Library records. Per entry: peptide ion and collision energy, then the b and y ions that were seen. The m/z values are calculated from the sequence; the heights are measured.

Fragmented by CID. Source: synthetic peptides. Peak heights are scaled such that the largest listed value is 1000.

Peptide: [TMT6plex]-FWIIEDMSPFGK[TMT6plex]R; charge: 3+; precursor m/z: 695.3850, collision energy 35
377.239, 70 <b1> / 417.263, 80 <y5^2> / 460.779, 30 <y6^2> /
526.300, 1000 <y7^2> / 563.318, 80 <b2> / 583.813, 160 <y8^2> /
648.334, 40 <y9^2> / 676.402, 150 <b3> / 704.876, 50 <y10^2> /
761.418, 100 <y11^2> / 789.486, 80 <b4> / 833.519, 50 <y5> /
854.458, 210 <y12^2> / 918.529, 70 <b5> / 920.552, 30 <y6> /
955.518, 100 <b12^2> / 1033.556, 380 <b6> / 1051.592, 20 <y7> /
1164.596, 20 <b7> / 1166.619, 10 <y8> / 1251.628, 20 <b8> /
1295.661, 20 <y9>

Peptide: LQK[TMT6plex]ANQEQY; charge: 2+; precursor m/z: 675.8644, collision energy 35
242.150, 40 <b2> / 310.140, 90 <y2> / 392.748, 20 <b5^2> /
439.182, 40 <y3> / 456.777, 60 <b6^2> / 521.298, 190 <b7^2> /
555.293, 50 <y7^2> / 567.241, 140 <y4> / 585.327, 1000 <b8^2> /
599.408, 220 <b3> / 619.322, 20 <y8^2> / 670.445, 50 <b4> /
752.321, 80 <y6> / 784.488, 120 <b5> / 912.546, 240 <b6> /
1041.589, 370 <b7> / 1109.579, 120 <y7>

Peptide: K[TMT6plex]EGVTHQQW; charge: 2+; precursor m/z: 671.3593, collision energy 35
205.097, 20 <y1> / 441.256, 100 <b6^2> / 461.214, 20 <y3> /
487.308, 120 <b2> / 492.730, 40 <y8^2> / 505.285, 500 <b7^2> /
544.329, 20 <b3> / 569.314, 1000 <b8^2> / 598.273, 100 <y4> /
643.398, 280 <b4> / 699.321, 100 <y5> / 744.445, 100 <b5> /
855.411, 40 <y7> / 881.504, 200 <b6> / 1009.563, 160 <b7>

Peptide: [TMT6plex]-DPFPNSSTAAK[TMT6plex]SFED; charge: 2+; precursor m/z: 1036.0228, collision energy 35
345.197, 410 <b1> / 442.250, 50 <b2> / 589.318, 310 <b3> /
592.803, 10 <y9^2> / 686.371, 20 <b4> / 741.867, 170 <y12^2> /
787.933, 480 <b11^2> / 800.414, 100 <b5> / 815.402, 30 <y13^2> /
831.449, 220 <b12^2> / 854.446, 200 <y5> / 863.928, 180 <y14^2> /
887.446, 60 <b6> / 904.983, 280 <b13^2> / 925.483, 190 <y6> /
969.504, 1000 <b14^2> / 974.478, 60 <b7> / 996.520, 170 <y7> /
1075.526, 40 <b8> / 1097.568, 130 <y8> / 1146.563, 80 <b9> /
1184.600, 130 <y9> / 1217.600, 110 <b10> / 1271.632, 130 <y10> /
1385.675, 60 <y11> / 1482.727, 550 <y12> / 1629.796, 30 <y13> /
1726.849, 590 <y14>

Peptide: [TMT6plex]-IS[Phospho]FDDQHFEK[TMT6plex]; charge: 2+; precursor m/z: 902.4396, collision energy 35
343.254, 180 <b1> / 376.276, 430 <y1> / 459.256, 20 <y5^2> /
505.318, 150 <y2> / 510.253, 40 <b2> / 516.769, 30 <y6^2> /
574.283, 20 <y7^2> / 576.750, 20 <b7^2> / 652.387, 280 <y3> /
657.321, 60 <b3> / 714.805, 460 <b9^2> / 731.316, 110 <y9^2> /
772.348, 330 <b4> / 789.446, 1000 <y4> / 887.375, 360 <b5> /
917.504, 620 <y5> / 1015.434, 160 <b6> / 1032.531, 640 <y6> /
1147.558, 160 <y7> / 1152.492, 70 <b7> / 1294.627, 320 <y8> /
1299.561, 70 <b8> / 1428.603, 170 <b9> / 1461.625, 80 <y9>

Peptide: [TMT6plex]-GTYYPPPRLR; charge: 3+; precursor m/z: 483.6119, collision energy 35
175.119, 529 <y1> / 287.192, 59 <b1> / 288.203, 118 <y2> /
319.708, 235 <y5^2> / 368.235, 706 <y6^2> / 388.239, 118 <b2> /
444.304, 177 <y3> / 449.767, 412 <y7^2> / 531.298, 59 <y8^2> /
541.357, 235 <y4> / 551.303, 1000 <b3> / 581.822, 353 <y9^2> /
637.858, 824 <b9^2> / 638.410, 706 <y5> / 714.366, 1000 <b4> /
735.462, 235 <y6> / 811.419, 118 <b5>

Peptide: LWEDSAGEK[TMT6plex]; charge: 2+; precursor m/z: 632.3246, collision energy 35
300.171, 310 <b2> / 317.192, 20 <y4^2> / 360.708, 10 <y5^2> /
376.276, 750 <y1> / 418.222, 10 <y6^2> / 429.213, 120 <b3> /
482.743, 60 <y7^2> / 505.318, 250 <y2> / 544.240, 180 <b4> /
562.340, 1000 <y3> / 702.309, 230 <b6> / 720.409, 190 <y5> /
759.331, 60 <b7> / 835.436, 250 <y6> / 888.373, 90 <b8> /
964.478, 290 <y7>

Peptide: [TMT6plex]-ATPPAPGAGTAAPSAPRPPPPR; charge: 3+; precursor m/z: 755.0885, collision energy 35
301.207, 224 <b1> / 402.255, 403 <b2> / 408.746, 30 <y7^2> /
444.264, 30 <y8^2> / 466.277, 30 <y4> / 487.780, 15 <y9^2> /
499.308, 30 <b3> / 536.307, 119 <y10^2> / 563.330, 343 <y5> /
571.825, 60 <y11^2> / 596.361, 30 <b4> / 607.344, 75 <y12^2> /
657.867, 45 <y13^2> / 667.398, 448 <b5> / 686.378, 75 <y14^2> /
719.431, 448 <y6> / 721.897, 224 <y15^2> / 798.934, 582 <y17^2> /
816.484, 45 <y7> / 821.472, 30 <b7> / 834.452, 134 <y18^2> /
850.968, 373 <b17^2> / 882.979, 164 <y19^2> / 887.521, 30 <y8> /
892.509, 60 <b8> / 899.494, 15 <b18^2> / 931.505, 1000 <y20^2> /
948.020, 30 <b19^2> / 949.530, 30 <b9> / 974.553, 45 <y9> /
982.029, 284 <y21^2> / 996.547, 30 <b20^2> / 1045.073, 149 <b21^2> /
1050.578, 15 <b10> / 1071.606, 75 <y10> / 1121.615, 45 <b11> /
1142.643, 30 <y11> / 1192.652, 60 <b12>

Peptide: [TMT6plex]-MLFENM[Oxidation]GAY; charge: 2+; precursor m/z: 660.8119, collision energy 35
310.140, 19 <y3> / 361.211, 19 <b1> / 457.175, 37 <y4> /
474.295, 74 <b2> / 571.218, 1000 <y5> / 621.363, 93 <b3> /
700.261, 37 <y6> / 750.406, 93 <b4> / 847.329, 56 <y7> /
864.449, 56 <b5> / 1011.484, 93 <b6> / 1068.506, 74 <b7> /
1139.543, 74 <b8>

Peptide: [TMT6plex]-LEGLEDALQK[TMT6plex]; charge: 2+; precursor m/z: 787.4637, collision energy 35
343.254, 340 <b1> / 376.276, 940 <y1> / 466.766, 220 <y6^2> /
472.297, 640 <b2> / 529.318, 20 <b3> / 551.819, 10 <y8^2> /
616.340, 10 <y9^2> / 617.418, 70 <y3> / 771.445, 1000 <b5> /
803.482, 920 <y5> / 932.525, 50 <y6> / 957.509, 30 <b7> /
1102.631, 830 <y8> / 1198.652, 690 <b9> / 1231.673, 770 <y9>